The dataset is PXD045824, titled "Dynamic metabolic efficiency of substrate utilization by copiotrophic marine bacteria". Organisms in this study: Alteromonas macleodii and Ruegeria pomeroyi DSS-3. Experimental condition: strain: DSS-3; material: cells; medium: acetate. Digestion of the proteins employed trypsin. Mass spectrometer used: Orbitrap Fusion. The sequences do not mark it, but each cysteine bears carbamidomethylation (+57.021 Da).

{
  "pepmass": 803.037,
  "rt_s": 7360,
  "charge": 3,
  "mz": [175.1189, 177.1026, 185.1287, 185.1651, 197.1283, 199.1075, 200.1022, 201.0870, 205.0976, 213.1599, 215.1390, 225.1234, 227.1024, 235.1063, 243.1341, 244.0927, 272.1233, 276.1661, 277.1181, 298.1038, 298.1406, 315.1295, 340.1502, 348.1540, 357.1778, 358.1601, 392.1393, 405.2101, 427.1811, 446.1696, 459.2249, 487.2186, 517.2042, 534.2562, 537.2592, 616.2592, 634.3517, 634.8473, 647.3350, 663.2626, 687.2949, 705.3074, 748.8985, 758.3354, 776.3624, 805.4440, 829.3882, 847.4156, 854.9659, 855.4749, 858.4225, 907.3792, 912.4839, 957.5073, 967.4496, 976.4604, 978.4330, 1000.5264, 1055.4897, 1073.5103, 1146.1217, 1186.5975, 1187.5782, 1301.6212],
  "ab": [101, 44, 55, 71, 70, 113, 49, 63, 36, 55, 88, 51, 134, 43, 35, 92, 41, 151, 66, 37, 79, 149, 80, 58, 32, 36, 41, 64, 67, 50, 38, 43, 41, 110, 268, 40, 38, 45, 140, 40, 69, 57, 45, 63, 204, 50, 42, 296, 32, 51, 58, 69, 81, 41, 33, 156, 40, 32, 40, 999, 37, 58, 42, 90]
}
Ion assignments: 175.1189 -> y1 +R, 276.1661 -> y2 +T, 405.2101 -> y3 +E, 534.2562 -> y4 +E, 647.3350 -> y5 +I, 847.4156 -> y7 +AE, 976.4604 -> y8 +E, 1073.5103 -> y9 +P, 537.2592 -> y9++, 1186.5975 -> y10 +L, 1301.6212 -> y11 +D, 243.1341 -> b2 +EL, 358.1601 -> b3 +D, 705.3074 -> b6 +FEA, 907.3792 -> b8 +AM, 978.4330 -> b9 +A, 1055.4897 -> y9-H2O, 225.1234 -> b2-H2O, 340.1502 -> b3-H2O, 487.2186 -> b4-H2O, 616.2592 -> b5-H2O, 687.2949 -> b6-H2O, 758.3354 -> b7-H2O, 215.1390 -> a2, 199.1075 -> int(PE-CO), 200.1022 -> int(AQ), 201.0870 -> int(EA), 227.1024 -> int(PE), 244.0927 -> int(QD), 272.1233 -> int(EAA), 277.1181 -> int(FE), 298.1406 -> int(PEA), 315.1295 -> int(AQD), 348.1540 -> int(FEA), 357.1778 -> int(QDL), 427.1811 -> int(PEAE), 446.1696 -> int(MAQD)
Ranking:
- ELDFEAAMAQDLPEAEIEETR | very high, 99%
PTMs: none
Chemical formula: C102H159N25O40S
Bonds covered: 15 of 20
Source protein: RRN7-type domain-containing protein (SPO2990, Q5LP60)
Protein positions: 62-82
Precursor neutral mass: 2406.089 Da
Order not shown by the fragments: E1-L2, F4-A6, A7-M8, A15-E16